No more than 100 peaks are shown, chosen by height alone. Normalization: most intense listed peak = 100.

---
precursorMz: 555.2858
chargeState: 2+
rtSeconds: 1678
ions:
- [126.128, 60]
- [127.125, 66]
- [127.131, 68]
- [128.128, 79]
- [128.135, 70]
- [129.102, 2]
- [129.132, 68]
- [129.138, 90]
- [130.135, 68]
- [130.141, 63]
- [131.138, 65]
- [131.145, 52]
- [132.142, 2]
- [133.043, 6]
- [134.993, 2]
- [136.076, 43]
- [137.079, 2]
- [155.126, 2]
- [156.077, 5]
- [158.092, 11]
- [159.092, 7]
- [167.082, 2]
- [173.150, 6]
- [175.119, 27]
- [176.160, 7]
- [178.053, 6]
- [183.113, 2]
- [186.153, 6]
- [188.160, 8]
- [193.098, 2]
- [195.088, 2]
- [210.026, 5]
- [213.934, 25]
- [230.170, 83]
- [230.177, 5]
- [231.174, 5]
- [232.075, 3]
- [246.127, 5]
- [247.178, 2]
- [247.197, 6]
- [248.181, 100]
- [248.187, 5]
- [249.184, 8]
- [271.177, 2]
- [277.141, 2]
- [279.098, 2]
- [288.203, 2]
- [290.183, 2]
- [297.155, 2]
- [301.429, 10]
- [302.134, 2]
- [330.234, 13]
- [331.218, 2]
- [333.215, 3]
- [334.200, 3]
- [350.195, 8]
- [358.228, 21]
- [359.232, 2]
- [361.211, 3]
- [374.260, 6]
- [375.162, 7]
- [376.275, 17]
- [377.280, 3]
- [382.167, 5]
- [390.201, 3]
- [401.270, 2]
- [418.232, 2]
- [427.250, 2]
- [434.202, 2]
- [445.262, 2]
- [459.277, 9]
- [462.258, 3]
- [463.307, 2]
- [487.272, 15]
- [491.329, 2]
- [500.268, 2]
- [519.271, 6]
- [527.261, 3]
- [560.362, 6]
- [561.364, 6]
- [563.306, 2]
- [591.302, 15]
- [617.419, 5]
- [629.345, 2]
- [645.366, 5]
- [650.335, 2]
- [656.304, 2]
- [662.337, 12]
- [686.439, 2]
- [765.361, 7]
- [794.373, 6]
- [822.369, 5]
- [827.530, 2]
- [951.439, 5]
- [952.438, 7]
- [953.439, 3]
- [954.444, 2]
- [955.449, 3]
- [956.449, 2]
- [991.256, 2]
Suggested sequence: (+229.16)-MTEAC(+57.02)IR, 0.90
PTMs: a TMT 6/10/11-plex tag on the N-terminus and carbamidomethylation on C5
Molecular formula: C42[13C]4H81N12[15N]O14S2
Calculated mass: 1108.5572 Da
Error: -0.1 ppm
Bond coverage: 6 of 6
Taxon: Mus musculus
Neutral mass: 1108.557 Da
Order taken from the database: none
Peak annotations: y(1) 175.12 | y(2) 288.20 | y(4) 519.27 | b(1) 361.21 | b(2) 462.26 | b(3) 591.30 | b(4) 662.34 | b(5) 822.37 | y(1)-NH3 158.09 | y(2)-NH3 271.18 | a(1) 333.22 | a(3) 563.31 | a(5) 794.37 | Imm-C(cam) 133.04 | whole tag 230.17 | reporter ion 126.13 | reporter ion 127.13 | reporter ion 127.13 | reporter ion 128.13 | reporter ion 128.14 | reporter ion 129.13 | reporter ion 129.14 | reporter ion 130.14 | reporter ion 130.14 | reporter ion 131.14 | reporter ion 131.15 | reporter ion 13C 132.14 | whole tag 13C 231.17

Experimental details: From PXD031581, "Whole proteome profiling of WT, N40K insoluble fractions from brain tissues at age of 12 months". Taxonomy: Mus musculus. The sample: run type: fraction series; material: hippocampus; time: 12 months of age; extract: RIPA-insoluble fraction (8 M urea, 2% SDS); tmt mix: wild type and N40K transgenic; fraction: 36. Enzyme used for proteolysis: trypsin. Fragmentation: HCD; instrument: Q Exactive HF.